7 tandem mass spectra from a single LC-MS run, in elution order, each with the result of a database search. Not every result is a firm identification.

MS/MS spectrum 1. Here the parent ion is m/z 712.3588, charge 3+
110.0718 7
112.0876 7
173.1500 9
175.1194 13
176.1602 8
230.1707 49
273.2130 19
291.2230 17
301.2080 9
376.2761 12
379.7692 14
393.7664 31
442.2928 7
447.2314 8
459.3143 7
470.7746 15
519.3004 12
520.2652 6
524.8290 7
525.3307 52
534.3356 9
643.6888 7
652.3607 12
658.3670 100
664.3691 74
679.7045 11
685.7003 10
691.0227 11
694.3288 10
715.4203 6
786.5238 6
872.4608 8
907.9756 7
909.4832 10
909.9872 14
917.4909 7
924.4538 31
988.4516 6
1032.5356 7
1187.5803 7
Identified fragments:
112.0876,imm R-17
175.1194,y1
230.1707,intact tag
273.2130,a1
301.2080,b1
393.7664,b3^2+
442.2928,b4^2+
447.2314,y4
525.3307,b6-98^2+
679.7045,p-98^3+
786.5238,b3
924.4538,y9-64
988.4516,y9
Top candidate: (+229.16)-AQK(+229.16)PPS(+79.97)PPAM(+15.99)ENGTR
ID confidence: 90%
Other possibilities: none
Share of listed intensity explained: 38%; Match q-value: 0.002

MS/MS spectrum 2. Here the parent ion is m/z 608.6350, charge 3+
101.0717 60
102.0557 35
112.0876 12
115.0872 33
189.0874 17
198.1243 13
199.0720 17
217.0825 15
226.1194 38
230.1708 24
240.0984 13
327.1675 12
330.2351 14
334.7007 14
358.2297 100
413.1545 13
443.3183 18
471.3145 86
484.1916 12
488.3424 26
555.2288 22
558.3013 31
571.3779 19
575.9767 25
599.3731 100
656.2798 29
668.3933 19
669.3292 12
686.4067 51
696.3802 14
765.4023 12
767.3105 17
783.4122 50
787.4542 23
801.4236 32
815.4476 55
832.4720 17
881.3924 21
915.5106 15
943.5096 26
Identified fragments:
101.0717,imm Q
102.0557,imm E
112.0876,imm R-17
189.0874,int. SE-28
198.1243,int. QP-28
199.0720,int. SE-18
217.0825,int. SE
226.1194,int. QP
230.1708,intact tag
327.1675,int. PQT
330.2351,a1
358.2297,b1
413.1545,y3
443.3183,a2
471.3145,b2
484.1916,y4
555.2288,y5
558.3013,y6-98
571.3779,a3
575.9767,p-98^3+
599.3731,b3
656.2798,y6
668.3933,b4-18
686.4067,b4
767.3105,y7-17
783.4122,y8-98
787.4542,a5
815.4476,b5
881.3924,y8
915.5106,a6
943.5096,b6
Top candidate: (+229.16)-QLQSEQPQTAAARS(+79.97)
ID confidence: 99%
Other possibilities: none
Share of listed intensity explained: 85%; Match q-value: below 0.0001

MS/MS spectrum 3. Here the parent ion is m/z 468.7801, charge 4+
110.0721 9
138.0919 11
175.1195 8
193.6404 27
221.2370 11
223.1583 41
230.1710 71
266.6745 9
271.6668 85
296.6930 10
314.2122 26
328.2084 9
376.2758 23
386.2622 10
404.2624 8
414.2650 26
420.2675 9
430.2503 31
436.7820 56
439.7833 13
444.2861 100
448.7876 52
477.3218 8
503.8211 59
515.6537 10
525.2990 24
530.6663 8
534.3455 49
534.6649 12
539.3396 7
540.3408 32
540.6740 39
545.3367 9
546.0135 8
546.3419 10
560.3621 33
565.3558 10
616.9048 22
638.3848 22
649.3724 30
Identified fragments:
193.6404,b1^2+
230.1710,intact tag
271.6668,b3-98^2+
328.2084,b4-98^2+
376.2758,y1
444.2861,p-98^4+
477.3218,y2
503.8211,y5^2+
534.3455,y3
560.3621,y6^2+
616.9048,y7^2+
649.3724,y4
Top candidate: (+229.16)-RSS(+79.97)IIK(+229.16)DGTK(+229.16)
ID confidence: 70%
Other possibilities: (+229.16)-RS(+79.97)SIIK(+229.16)DGTK(+229.16) (confidence 30%)
The peaks do not settle the modification site.

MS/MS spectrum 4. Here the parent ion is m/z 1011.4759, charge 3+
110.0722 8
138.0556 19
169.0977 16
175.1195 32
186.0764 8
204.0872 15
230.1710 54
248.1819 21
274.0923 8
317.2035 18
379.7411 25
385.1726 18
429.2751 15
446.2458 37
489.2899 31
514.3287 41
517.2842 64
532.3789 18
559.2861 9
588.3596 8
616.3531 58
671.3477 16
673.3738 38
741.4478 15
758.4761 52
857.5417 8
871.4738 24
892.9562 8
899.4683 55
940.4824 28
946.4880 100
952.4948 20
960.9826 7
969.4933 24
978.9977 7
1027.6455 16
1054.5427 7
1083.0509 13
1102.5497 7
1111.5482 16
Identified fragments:
175.1195,y1
230.1710,intact tag
317.2035,b1
379.7411,y4^2+
429.2751,y5^2+
446.2458,b2
489.2899,a3
514.3287,y7^2+
517.2842,b3
532.3789,y2
588.3596,a4
616.3531,b4
673.3738,b5
741.4478,y4-17
758.4761,y4
857.5417,y5
871.4738,a7
899.4683,b7
1027.6455,y7
Top candidate: (+229.16)-SEAVGPEPGS(+79.97)SGEETS(+79.97)DAVVPEK(+229.16)R
ID confidence: 20%
Other possibilities: (+229.16)-SEAVGPEPGSS(+79.97)GEETS(+79.97)DAVVPEK(+229.16)R (confidence 15%); (+229.16)-SEAVGPEPGS(+79.97)SGEET(+79.97)SDAVVPEK(+229.16)R (confidence 15%); (+229.16)-SEAVGPEPGSS(+79.97)GEET(+79.97)SDAVVPEK(+229.16)R (confidence 15%)
The peaks do not settle the modification site.

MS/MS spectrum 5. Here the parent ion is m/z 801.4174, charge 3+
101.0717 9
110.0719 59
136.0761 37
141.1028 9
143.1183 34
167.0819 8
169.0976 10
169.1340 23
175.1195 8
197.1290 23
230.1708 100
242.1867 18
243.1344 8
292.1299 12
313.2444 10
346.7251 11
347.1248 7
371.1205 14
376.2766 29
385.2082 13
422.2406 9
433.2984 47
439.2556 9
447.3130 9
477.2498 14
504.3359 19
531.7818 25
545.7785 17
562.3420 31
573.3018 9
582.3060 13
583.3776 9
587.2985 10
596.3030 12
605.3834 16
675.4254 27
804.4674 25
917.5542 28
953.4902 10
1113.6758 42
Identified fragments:
101.0717,imm Q
230.1708,intact tag
376.2766,y1
504.3359,y2
545.7785,y8^2+
Top candidate: (+229.16)-GASGLLEM(+15.99)GPPGPMGM(+15.99)PGQK(+229.16)
ID confidence: 30%
Other possibilities: (+229.16)-GASGLLEM(+15.99)GPPGPM(+15.99)GMPGQK(+229.16) (confidence 25%); (+229.16)-GASGLLEMGPPGPM(+15.99)GM(+15.99)PGQK(+229.16) (confidence 5%)
The peaks do not settle the modification site.

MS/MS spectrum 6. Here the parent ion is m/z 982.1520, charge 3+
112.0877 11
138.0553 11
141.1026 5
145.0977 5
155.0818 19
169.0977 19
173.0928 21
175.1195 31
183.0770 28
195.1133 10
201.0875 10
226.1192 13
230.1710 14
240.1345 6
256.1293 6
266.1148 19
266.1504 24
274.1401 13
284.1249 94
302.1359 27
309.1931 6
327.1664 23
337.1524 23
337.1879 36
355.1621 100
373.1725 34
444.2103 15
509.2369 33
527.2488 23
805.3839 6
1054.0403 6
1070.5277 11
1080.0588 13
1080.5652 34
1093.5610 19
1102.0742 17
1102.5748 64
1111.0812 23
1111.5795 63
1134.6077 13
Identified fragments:
112.0877,imm R-17
141.1026,int. PA-28
155.0818,int. GP
169.0977,int. PA
173.0928,a2
175.1195,y1
183.0770,b2-18
195.1133,int. PP
201.0875,b2
226.1192,int. PAG
240.1345,int. PAA
266.1504,int. PPA
274.1401,a3
284.1249,b3-18
302.1359,b3
337.1879,int. PPAA
355.1621,b4-18
373.1725,b4
444.2103,b5
527.2488,b6-18
1102.0742,y23-98^2+
Top candidate: (+42.01)-SATAATVPPAAPAGEGGPPAPPPNLTS(+79.97)NRR
ID confidence: 25%
Other possibilities: (+42.01)-SATAATVPPAAPAGEGGPPAPPPNLT(+79.97)SNRR (confidence 15%); (+42.01)-SATAAT(+79.97)VPPAAPAGEGGPPAPPPNLTSNRR (confidence 15%)
The peaks do not settle the modification site.

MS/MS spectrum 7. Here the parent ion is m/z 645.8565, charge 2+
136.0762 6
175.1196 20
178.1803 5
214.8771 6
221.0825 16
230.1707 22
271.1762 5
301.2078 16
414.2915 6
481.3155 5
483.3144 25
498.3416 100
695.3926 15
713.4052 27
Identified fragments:
175.1196,y1
230.1707,intact tag
271.1762,y2-17
301.2078,b1
414.2915,b2
481.3155,y4-17
483.3144,b3-98
498.3416,y4
695.3926,b5-98
Top candidate: (+229.16)-ALS(+79.97)PDPLLR
ID confidence: 99%
Other possibilities: none
Share of listed intensity explained: 78%; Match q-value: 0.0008

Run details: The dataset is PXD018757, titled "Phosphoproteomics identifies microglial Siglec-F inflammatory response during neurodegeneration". Species of origin: Mus musculus. Phosphoproteomics of mouse models of neurodegeneration (CK-p25, 5XFAD, Tau P301S) in hippocampus and cortex, compared with wild-type or control mice. TMT-multiplexed peptides were enriched for phosphotyrosine, MAPK/CDK substrate motifs or global phosphopeptides. Recorded for this sample: method: TMT labelled, phosphopeptide enrichment, LC-MS/MS. Digested with trypsin. Fragmentation method: HCD.